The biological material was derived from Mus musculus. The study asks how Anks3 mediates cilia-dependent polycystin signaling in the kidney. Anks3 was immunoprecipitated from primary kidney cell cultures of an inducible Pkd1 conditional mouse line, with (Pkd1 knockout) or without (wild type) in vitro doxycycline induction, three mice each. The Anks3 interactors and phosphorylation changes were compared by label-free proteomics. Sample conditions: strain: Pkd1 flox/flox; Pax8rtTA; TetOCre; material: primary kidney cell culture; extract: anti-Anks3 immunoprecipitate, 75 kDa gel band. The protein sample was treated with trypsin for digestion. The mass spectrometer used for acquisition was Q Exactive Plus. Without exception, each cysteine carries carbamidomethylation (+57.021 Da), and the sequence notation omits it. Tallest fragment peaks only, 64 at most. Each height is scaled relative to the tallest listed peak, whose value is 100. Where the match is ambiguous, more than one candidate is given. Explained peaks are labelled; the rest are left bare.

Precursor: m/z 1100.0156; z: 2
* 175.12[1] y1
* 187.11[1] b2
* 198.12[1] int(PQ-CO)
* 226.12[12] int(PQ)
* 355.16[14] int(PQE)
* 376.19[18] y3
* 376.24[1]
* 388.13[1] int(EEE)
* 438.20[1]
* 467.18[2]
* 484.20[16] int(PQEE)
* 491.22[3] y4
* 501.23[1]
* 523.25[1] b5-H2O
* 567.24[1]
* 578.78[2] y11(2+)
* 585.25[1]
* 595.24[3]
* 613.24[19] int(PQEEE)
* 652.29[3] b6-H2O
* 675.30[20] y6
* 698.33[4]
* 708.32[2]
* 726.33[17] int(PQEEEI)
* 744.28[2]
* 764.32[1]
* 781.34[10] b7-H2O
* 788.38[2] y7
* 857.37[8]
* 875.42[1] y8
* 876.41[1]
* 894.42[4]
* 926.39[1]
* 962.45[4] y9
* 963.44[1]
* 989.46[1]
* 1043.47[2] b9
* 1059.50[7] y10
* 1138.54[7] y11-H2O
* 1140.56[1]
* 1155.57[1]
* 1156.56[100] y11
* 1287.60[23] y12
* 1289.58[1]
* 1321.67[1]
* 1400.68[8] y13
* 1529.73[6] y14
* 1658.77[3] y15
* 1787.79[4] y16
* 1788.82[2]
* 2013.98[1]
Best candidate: SVPQEEEIMPPSSLPSN[Deamidated]NSR, 0.98
Chemical formula: C91H147N25O36S
Calculated monoisotopic mass: 2198.0161 Da
Precursor mass error: +0.2 ppm
Intensity explained: 88%
From protein: Fragile X messenger ribonucleoprotein 1 (Fmr1, P35922)